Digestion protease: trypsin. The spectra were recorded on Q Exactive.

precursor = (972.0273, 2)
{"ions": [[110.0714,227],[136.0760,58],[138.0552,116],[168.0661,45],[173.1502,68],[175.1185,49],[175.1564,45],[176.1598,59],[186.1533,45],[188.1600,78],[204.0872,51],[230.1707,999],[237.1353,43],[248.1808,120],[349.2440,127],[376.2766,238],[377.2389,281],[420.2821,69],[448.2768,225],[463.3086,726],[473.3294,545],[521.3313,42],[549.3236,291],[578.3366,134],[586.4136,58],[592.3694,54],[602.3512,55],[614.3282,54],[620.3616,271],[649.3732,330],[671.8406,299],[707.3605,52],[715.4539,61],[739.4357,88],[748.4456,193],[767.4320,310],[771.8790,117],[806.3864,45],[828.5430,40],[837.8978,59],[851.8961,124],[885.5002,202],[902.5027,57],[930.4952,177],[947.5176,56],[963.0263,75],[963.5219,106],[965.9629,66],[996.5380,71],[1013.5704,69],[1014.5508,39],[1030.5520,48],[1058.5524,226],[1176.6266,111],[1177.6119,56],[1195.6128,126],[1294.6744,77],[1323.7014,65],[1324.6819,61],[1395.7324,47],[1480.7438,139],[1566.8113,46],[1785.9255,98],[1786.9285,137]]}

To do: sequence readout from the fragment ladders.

The 2+ precursor ion, m/z 972.0273, has neutral mass 1942.040 Da.

y-ion series, C-terminus onward, starting at 19.018 (water plus a proton):
y1 376.2766: +357.2588 = K(+229.16)
y2 463.3086: +87.0320 = S
y3 578.3366: +115.0280 = D
y4 649.3732: +71.0366 = A
y5 748.4456: +99.0724 = V
y6 885.5002: +137.0546 = H
y8 1176.6266: +291.1264 = possibly Q + Y (order not shown)
y9 1323.7014: +147.0748 = F
y ion 1566.8113: +243.1099 = possibly G + W (order not shown)
Gap from the last y ion to MH+: 376.24 = F with the terminal +229.16

Starting from a proton (1.007), the b series reads from the N-terminus:
b1 377.2389: +376.2316 = F with the terminal +229.16
b2 448.2768: +71.0379 = A
b3 549.3236: +101.0468 = T
b4 620.3616: +71.0380 = A
b5 767.4320: +147.0704 = F
b6 930.4952: +163.0632 = Y
b7 1058.5524: +128.0572 = Q
b8 1195.6128: +137.0604 = H
b9 1294.6744: +99.0616 = V
b ion 1480.7438: +186.0694 = possibly W, or A + D, or E + G (order not shown)
From the end of the b ladder to the whole peptide (MH+, less water): 444.29 = possibly K(+229.16) + S (order not shown)

Match = [+229.1629]-FATAFYQHVADSK[+229.1629], mass (calc.) = 1942.035 Da.

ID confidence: confident
Fragment ions: 376.2766 y_1+ +K[+229.1629] | 463.3086 y_2+ +S | 578.3366 y_3+ +D | 649.3732 y_4+ +A | 748.4456 y_5+ +V | 885.5002 y_6+ +H | 1176.6266 y_8+ +YQ | 1323.7014 y_9+ +F | 1566.8113 y_12+ +ATA | 377.2389 b_1+ +[+229.1629]-F | 448.2768 b_2+ +A | 549.3236 b_3+ +T | 620.3616 b_4+ +A | 767.4320 b_5+ +F | 930.4952 b_6+ +Y | 1058.5524 b_7+ +Q | 1195.6128 b_8+ +H | 1294.6744 b_9+ +V | 1480.7438 b_11+ +AD | 996.5380 y_7-NH3+ | 602.3512 b_4-H2O+ | 1177.6119 b_8-H2O+ | 349.2440 a_1+ | 420.2821 a_2+ | 521.3313 a_3+ | 592.3694 a_4+ | 739.4357 a_5+ | 902.5027 a_6+ | 1030.5520 a_7+ | 963.0263 parent-H2O++ | 963.5219 parent-NH3++ | 237.1353 internal-HV | 110.0714 imm H | 136.0760 imm Y | 230.1707 cleaved tag